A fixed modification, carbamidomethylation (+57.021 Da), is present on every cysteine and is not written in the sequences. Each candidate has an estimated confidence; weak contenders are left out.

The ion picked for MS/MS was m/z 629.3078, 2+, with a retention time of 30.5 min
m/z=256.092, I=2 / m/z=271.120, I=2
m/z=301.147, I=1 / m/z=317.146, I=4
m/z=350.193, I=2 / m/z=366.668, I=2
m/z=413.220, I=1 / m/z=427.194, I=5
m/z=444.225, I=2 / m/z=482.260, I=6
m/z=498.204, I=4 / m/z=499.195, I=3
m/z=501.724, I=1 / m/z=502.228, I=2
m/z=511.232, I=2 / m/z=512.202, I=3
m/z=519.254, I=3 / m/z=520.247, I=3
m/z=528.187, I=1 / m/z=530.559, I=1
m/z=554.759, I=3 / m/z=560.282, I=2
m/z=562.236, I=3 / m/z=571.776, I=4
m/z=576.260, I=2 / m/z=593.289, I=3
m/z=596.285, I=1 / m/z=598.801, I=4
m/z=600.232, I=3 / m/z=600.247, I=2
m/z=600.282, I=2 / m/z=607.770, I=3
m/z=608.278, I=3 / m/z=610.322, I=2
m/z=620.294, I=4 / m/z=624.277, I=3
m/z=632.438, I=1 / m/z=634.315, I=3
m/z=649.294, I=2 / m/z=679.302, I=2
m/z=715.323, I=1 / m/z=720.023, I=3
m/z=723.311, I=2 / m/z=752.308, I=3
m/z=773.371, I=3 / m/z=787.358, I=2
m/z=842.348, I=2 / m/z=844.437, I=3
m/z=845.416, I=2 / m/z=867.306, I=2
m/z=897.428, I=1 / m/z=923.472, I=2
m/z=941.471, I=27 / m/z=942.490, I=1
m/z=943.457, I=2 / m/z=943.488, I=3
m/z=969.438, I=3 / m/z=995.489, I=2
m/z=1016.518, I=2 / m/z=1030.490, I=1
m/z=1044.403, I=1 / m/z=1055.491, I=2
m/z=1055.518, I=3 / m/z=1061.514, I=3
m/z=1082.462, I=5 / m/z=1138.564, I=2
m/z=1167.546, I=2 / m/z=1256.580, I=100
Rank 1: TTNPAYQFSTK - 0.99
Mods: none; Calculated mass: 1256.6037 Da; Protein: PAP2 superfamily protein (SAMN05444388_12511, A0A1M5W8A8); Neutral mass: 1256.601 Da
Peak assignments: b(3) at 317.15, y(4) at 482.26, y(9)-H2O 2+ at 519.25, y(5)-NH3 at 593.29, y(5) at 610.32, p-H2O 2+ at 620.29, y(6) at 773.37, y(7) at 844.44, y(8)-H2O at 923.47, y(8) at 941.47, y(9) at 1055.52, y(10)-H2O at 1138.56

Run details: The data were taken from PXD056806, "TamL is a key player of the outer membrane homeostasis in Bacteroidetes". Biological source: Flavobacterium johnsoniae. Sample details: medium: CYE medium. The proteins underwent trypsin digestion. The experiment used timsTOF Pro as its mass spectrometer.